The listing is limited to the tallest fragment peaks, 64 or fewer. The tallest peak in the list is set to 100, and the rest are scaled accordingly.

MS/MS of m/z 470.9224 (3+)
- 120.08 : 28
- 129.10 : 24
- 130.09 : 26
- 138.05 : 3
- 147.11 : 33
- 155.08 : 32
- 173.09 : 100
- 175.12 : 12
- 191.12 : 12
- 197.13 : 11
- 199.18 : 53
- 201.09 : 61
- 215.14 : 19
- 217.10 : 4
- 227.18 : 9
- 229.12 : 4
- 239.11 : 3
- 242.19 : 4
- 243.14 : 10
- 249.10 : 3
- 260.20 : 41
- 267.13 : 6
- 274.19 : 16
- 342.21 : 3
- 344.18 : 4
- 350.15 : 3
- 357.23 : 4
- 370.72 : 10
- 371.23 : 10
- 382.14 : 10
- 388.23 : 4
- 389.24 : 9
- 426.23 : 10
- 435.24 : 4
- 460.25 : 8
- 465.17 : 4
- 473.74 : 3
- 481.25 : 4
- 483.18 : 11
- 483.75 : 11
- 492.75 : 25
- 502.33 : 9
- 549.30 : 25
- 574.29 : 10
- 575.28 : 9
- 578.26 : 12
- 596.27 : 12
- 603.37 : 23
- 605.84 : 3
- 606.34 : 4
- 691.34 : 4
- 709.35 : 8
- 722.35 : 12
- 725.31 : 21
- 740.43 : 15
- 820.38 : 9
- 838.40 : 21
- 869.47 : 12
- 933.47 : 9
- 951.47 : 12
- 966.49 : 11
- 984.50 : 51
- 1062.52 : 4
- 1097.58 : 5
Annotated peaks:
147.11  y1
260.20  y2
389.24  y3
502.33  y4
603.37  y5
740.43  y6
370.72  y6 2+
869.47  y7
435.24  y7 2+
984.50  y8
492.75  y8 2+
1097.58  y9
549.30  y9 2+
605.84  y10 2+
201.09  b2
129.10  y1-H2O
130.09  y1-NH3
242.19  y2-H2O
371.23  y3-H2O
426.23  y7-H2O 2+
966.49  y8-H2O
483.75  y8-H2O 2+
173.09  a2
197.13  internal-TI-H2O
199.18  internal-LI-CO
215.14  internal-TI
227.18  internal-LI
229.12  internal-ID
239.11  internal-HT
243.14  internal-EL
342.21  internal-LID
344.18  internal-TIE
382.14  internal-DEH
483.18  internal-DEHT
606.34  y10 2+ isotope
Candidates, best first:
* AELIDEHTIELK (secure)
Modified residues: none; Theoretical neutral mass: 1409.7402 Da; Share of listed intensity explained: 70%; Neutral mass: 1409.745 Da

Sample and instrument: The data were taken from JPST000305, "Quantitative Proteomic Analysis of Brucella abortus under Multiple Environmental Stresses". Sample organism: Brucella abortus. The sample: strain: 104-M; material: cells. Proteins were cut into peptides with trypsin. The instrument used was Q Exactive.